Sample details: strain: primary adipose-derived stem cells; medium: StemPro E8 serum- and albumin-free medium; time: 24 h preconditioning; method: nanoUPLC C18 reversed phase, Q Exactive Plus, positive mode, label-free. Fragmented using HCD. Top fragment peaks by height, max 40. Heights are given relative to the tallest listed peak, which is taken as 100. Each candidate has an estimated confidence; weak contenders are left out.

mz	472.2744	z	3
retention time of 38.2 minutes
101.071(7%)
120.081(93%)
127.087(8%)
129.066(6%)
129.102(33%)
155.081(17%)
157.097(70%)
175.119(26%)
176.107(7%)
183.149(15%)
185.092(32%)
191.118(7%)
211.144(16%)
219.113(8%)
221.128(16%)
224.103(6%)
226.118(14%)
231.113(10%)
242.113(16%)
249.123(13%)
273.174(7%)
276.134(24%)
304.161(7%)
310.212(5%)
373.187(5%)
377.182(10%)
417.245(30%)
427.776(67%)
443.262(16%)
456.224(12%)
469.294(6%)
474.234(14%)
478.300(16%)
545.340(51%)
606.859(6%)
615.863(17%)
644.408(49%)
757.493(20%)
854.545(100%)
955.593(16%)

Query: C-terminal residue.
That is arginine (R).

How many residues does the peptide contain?
Residue count: 13.

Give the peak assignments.
175.119,y1 +R
304.161,y2 +E
417.245,y3 +L
545.340,y4 +K
273.174,y4 2+
644.408,y5 +V
757.493,y6 +L
854.545,y7 +P
427.776,y7 2+
955.593,y8 +T
478.300,y8 2+
615.863,y11 2+ +GAF
443.262,y12 3+ +P
185.092,b2 +SP
242.113,b3 +G
469.294,y8-H2O 2+
606.859,y11-H2O 2+
224.103,b3-H2O
157.097,a2
101.071,internal GA-CO
127.087,internal PG-CO
129.066,internal GA
155.081,internal PG
183.149,internal PL-CO
191.118,internal AF-CO
211.144,internal PL
219.113,internal AF
221.128,internal FT-CO
226.118,internal PGA
231.113,internal FT-H2O
249.123,internal FT
276.134,internal GAF
310.212,internal PLV
373.187,internal PGAF
377.182,internal GAFT
474.234,internal PGAFT
120.081,immonium F

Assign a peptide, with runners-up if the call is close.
{"SPGAFTPLVKLER": "very strong, 99%"}